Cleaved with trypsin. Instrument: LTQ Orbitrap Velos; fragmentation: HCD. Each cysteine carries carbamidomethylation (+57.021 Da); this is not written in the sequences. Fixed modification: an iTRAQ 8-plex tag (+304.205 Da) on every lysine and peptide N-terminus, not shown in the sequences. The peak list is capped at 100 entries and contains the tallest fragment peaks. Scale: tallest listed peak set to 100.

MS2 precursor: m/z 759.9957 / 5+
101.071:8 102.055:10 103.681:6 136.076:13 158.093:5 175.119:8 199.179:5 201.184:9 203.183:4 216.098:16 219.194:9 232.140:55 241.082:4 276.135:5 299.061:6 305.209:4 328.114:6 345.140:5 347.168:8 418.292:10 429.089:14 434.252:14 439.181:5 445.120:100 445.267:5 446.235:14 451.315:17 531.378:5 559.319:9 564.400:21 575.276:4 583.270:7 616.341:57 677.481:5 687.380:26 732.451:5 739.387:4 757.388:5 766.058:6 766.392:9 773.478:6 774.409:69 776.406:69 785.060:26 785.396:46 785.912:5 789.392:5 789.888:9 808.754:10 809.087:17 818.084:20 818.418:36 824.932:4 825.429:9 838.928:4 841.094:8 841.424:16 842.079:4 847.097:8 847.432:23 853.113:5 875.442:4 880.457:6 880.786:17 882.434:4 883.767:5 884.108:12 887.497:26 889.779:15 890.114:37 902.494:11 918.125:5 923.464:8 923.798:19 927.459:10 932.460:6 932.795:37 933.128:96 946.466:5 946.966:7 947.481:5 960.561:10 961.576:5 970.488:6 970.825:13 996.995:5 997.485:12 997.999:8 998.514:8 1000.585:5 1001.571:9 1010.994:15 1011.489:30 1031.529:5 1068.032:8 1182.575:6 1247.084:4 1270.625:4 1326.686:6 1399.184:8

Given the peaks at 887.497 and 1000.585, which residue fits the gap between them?
gap=113.088; residue=leucine or isoleucine (L/I); residue mass=113.084

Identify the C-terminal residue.
Arginine, written R.

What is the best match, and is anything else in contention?
ELNDIRFEFTPGRDTAEGVSQELISAGLVDGR - 0.99

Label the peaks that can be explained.
175.12 y(1) | 232.14 y(2) | 347.17 y(3) | 446.24 y(4) | 559.32 y(5) | 616.34 y(6) | 687.38 y(7) | 774.41 y(8) | 887.50 y(9) | 1000.59 y(10) | 434.25 b(1) | 776.41 b(4) | 998.00 b(14)^2+ | 766.06 b(17)^3+ | 785.06 b(18)^3+ | 818.08 b(19)^3+ | 847.10 b(20)^3+ | 889.78 b(21)^3+ | 932.80 b(22)^3+ | 970.49 b(23)^3+ | 158.09 y(1)-NH3 | 757.39 y(8)-NH3 | 1326.69 y(13)-H2O | 824.93 b(11)-H2O^2+ | 825.43 b(11)-NH3^2+ | 216.10 internal SAG | 345.14 internal SQE | 101.07 imm. Q | 102.06 imm. E | 305.21 tag ion | 766.39 b(17)^3+ M+1 | 785.40 b(18)^3+ M+1 | 818.42 b(19)^3+ M+1 | 847.43 b(20)^3+ M+1 | 890.11 b(21)^3+ M+1 | 933.13 b(22)^3+ M+1 | 970.83 b(23)^3+ M+1 | 998.51 b(14)^2+ M+1